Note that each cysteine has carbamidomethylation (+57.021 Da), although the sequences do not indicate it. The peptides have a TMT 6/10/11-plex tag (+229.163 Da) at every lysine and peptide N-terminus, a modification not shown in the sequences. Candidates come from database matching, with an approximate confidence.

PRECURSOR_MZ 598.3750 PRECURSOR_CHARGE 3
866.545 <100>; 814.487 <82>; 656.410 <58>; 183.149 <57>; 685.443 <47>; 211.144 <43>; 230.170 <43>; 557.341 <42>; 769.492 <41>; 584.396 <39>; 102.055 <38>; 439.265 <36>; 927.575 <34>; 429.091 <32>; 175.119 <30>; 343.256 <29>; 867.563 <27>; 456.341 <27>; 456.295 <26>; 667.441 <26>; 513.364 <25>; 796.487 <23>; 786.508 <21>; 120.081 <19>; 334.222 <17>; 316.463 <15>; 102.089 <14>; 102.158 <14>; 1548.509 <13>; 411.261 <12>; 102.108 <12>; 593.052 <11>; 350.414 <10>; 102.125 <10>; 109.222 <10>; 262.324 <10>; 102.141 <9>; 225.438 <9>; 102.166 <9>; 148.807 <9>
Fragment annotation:
102.055	Imm-E
175.119	y1+
183.149	int LP-CO
211.144	int LP
230.170	intact tag
343.256	b1+
411.261	int PIVT
439.265	y4-NH3+
456.295	y4+
456.341	b2+
513.364	b3+
557.341	y5+
584.396	b4+
656.410	y6+
667.441	b5-H2O+
685.443	b5+
769.492	y7+
796.487	b6-H2O+
814.487	b6+
866.545	y8+
927.575	b7+
Potential peptides:
#1 LLGATELPIVTPALR	0.99
Modified residues: only the fixed ones; Molecular formula: C80[13C]4H146N19[15N]O22; Share of listed intensity explained: 76%; Bonds covered: 12 of 14; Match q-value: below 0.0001; Residues the ladder does not order: P12-L14

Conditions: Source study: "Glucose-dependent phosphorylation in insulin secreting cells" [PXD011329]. The biological source of the sample is Rattus norvegicus. The study asks how glucose stimulation changes protein phosphorylation and kinase activity over time in insulin-secreting rat beta-cells. INS-1E cells were exposed to high glucose (16.7 mM) or kept at low glucose (2.5 mM) for 5, 30 and 60 min. Samples were TMT10plex-multiplexed, so each run holds several conditions, and both phospho-enriched and non-enriched fractions were analysed. Conditions of this sample: strain: INS-1E; material: cell lysate; medium: Krebs-Ringer bicarbonate HEPES buffer; multiplexed conditions: high glucose 16.7 mM and low glucose 2.5 mM at 5, 30 and 60 min. The digest was prepared with trypsin. Spectra from LTQ Orbitrap Elite.